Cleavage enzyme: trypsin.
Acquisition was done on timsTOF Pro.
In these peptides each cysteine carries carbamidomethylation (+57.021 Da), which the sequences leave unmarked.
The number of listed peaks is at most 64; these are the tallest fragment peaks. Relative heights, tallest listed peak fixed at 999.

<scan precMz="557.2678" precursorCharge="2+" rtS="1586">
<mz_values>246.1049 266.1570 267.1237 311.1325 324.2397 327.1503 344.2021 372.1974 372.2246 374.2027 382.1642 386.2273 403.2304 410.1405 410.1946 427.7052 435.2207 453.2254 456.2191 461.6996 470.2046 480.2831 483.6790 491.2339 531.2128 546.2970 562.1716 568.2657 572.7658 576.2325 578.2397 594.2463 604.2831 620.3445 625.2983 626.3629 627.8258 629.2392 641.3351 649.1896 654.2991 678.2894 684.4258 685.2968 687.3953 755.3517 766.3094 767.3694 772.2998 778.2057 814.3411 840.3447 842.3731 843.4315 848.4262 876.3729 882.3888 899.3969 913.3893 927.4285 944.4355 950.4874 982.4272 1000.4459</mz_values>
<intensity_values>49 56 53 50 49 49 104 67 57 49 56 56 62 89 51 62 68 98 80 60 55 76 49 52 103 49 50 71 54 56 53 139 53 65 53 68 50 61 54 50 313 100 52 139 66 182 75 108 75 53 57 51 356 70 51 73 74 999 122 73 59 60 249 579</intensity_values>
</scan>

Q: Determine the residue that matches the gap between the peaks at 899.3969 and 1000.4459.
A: The gap comes to 101.0490. The residue that fits is threonine (T), residue mass 101.0477.

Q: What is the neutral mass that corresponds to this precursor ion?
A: 1112.521 Da, the result of (m/z minus 1.00728) times 2.

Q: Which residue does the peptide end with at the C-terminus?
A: It is arginine (R).

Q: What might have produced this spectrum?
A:
1. LTGSTSNFMR | confident

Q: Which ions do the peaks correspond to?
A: internal TGS (246.1049), y3 (453.2254), y5 (654.2991), y6 (755.3517), y7 (842.3731), y8 (899.3969), y9-H2O (982.4272), y9 (1000.4459)